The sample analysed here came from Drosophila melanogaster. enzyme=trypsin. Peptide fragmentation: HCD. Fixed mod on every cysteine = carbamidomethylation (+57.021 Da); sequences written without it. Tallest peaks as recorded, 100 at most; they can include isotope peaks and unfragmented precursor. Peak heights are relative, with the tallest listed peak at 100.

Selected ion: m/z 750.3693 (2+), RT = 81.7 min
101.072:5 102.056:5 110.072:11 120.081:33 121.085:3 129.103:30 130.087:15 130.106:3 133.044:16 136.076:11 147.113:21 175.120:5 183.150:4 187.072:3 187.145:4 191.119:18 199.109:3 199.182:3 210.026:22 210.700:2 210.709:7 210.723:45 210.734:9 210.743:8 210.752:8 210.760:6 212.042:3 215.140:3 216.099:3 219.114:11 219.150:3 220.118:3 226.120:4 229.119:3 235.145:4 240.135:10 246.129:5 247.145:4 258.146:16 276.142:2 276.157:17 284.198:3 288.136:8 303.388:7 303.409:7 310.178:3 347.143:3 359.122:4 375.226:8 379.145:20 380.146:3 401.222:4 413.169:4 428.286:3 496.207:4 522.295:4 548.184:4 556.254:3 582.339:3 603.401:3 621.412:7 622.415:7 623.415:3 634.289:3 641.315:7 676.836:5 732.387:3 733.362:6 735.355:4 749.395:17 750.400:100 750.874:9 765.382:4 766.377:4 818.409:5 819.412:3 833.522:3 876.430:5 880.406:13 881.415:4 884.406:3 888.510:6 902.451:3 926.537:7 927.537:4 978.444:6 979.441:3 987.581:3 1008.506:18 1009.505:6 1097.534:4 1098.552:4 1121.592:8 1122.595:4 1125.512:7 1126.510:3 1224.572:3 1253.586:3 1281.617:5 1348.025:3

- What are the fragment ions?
  120.081 (Imm-F); 129.103 (y(1)-H2O); 147.113 (y(1)); 379.145 (b(3)); 191.119 (a(2)); 1008.506 (y(8)); 276.157 (y(2)); 133.044 (Imm-C(cam)); 258.146 (y(2)-H2O); 130.087 (y(1)-NH3); 880.406 (y(7)); 219.114 (b(2)); 1121.592 (y(9)); 375.226 (y(3)); 641.315 (y(10)++); 1125.512 (b(9)); 1009.505 (y(8) M+1); 978.444 (b(8)); 102.056 (Imm-E); 676.836 (y(11)++); 1281.617 (y(10)); 1122.595 (y(9) M+1); 359.122 (int DNE); 735.355 (b(6)); 522.295 (y(4)); 765.382 (y(6)); 881.415 (y(7) M+1); 979.441 (b(8) M+1); 130.106 (y(1)-H2O M+1); 1126.510 (b(9) M+1); 220.118 (b(2) M+1); 1224.572 (b(10)); 121.085 (Imm-F M+1); 380.146 (b(3) M+1)

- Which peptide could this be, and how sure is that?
  FACLKDNEFVEK
Match confidence: firm, 99%

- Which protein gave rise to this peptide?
  IP05433p (Dmel\CG12848, Q9W114), residues 55 to 66.

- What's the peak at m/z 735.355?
  The m/z 735.355 peak is b(6), meaning the first 6 residues (FACLKD), charge 1+.

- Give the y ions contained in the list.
  y1, y2, y3, y4, y6, y7, y8, y9, y10 and y11.